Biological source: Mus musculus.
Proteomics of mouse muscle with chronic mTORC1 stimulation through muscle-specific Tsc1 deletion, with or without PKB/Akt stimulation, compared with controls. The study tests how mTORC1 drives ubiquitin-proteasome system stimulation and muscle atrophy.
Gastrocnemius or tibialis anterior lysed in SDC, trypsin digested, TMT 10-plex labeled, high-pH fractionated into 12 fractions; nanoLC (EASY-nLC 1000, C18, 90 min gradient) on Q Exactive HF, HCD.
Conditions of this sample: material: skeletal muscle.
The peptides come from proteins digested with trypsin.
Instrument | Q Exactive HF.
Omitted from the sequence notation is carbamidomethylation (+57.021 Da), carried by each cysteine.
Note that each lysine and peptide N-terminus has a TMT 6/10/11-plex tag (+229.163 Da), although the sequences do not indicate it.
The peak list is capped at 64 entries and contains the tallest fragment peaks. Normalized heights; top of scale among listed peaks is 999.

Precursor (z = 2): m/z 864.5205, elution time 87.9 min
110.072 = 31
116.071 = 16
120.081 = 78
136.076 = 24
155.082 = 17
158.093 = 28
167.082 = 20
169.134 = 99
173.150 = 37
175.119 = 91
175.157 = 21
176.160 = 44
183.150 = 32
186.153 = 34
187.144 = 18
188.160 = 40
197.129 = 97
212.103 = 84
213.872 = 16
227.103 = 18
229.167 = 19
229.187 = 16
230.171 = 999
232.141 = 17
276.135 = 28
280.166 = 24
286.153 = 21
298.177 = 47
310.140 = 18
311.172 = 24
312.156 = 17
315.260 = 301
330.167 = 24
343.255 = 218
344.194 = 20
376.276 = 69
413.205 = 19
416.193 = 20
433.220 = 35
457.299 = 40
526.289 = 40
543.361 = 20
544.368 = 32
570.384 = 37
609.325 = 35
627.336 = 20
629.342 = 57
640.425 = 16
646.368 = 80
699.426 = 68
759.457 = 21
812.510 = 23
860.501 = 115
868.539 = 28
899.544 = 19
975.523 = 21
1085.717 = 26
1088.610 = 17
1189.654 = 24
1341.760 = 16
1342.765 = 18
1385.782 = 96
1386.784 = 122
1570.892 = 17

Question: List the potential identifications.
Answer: IPVTLDTIPVFQR
Posterior probability: 99%
Alternative assignments: none found

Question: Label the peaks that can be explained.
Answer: 175.119: y1 | 646.368: y5 | 759.457: y6 | 860.501: y7 | 975.523: y8 | 1088.610: y9 | 1189.654: y10 | 1385.782: y12 | 343.255: b1 | 640.425: b4 | 868.539: b6 | 158.093: y1-17 | 286.153: y2-17 | 433.220: y3-17 | 629.342: y5-17 | 315.260: a1 | 280.166: int. PVT-18 | 298.177: int. PVT | 312.156: int. TLD-18 | 330.167: int. TLD | 526.289: int. PVTLD | 627.336: int. PVTLDT | 120.081: immonium F | 230.171: cleaved tag | 1386.784: y12+i

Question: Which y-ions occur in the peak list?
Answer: y1, y5, y6, y7, y8, y9, y10 and y12.

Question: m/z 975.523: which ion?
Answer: m/z 975.523 is assigned as y8, that is, the last 8 residues (DTIPVFQR), charge 1+.

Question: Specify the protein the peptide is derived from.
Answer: Neutral alpha-glucosidase C (Ganc, Q8BVW0), residues 746 to 758.

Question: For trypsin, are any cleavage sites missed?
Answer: There are none.